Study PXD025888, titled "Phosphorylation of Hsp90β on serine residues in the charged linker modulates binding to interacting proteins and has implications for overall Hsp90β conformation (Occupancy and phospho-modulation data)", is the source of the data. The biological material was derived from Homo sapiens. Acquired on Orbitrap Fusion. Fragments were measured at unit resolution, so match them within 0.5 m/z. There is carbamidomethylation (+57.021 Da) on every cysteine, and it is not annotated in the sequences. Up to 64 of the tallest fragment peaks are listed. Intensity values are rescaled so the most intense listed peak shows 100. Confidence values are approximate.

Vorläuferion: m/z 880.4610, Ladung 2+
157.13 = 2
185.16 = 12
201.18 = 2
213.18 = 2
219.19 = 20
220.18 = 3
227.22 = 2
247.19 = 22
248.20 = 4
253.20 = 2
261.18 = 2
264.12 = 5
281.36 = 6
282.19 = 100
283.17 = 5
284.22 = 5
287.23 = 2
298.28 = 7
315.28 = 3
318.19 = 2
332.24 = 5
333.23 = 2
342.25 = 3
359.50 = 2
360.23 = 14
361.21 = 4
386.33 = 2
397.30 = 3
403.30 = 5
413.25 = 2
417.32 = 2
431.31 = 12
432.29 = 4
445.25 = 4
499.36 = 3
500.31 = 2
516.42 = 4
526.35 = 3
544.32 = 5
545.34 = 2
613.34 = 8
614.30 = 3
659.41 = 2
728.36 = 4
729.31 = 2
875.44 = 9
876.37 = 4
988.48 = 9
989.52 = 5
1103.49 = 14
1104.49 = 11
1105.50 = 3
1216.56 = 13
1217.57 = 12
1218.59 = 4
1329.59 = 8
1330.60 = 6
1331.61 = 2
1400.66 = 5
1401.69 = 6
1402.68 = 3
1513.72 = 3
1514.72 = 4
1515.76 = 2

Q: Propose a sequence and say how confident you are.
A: FVLALLDLFDSEDPR(+10.01) (0.99)

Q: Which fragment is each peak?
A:
282.19  y2
247.19  b2
219.19  a2
360.23  b3
1103.49  y9
1216.56  y10
431.31  b4
1217.57  y10 iso1
185.16  y1
1104.49  y9 iso1
988.48  y8
875.44  y7
613.34  y5
1329.59  y11
1330.60  y11 iso1
332.24  a3
1400.66  y12
264.12  y2-H2O
544.32  b5
989.52  y8 iso1
403.30  a4
876.37  y7 iso1
728.36  y6
432.29  b4 iso1
516.42  a5
361.21  b3 iso1
397.30  y3
1513.72  y13
342.25  b3-H2O
614.30  y5 iso1
545.34  b5 iso1
413.25  b4-H2O
729.31  y6 iso1

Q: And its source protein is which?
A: Serine/threonine-protein phosphatase 2A 56 kDa regulatory subunit delta isoform (PPP2R5D, Q14738), residues 239 to 253.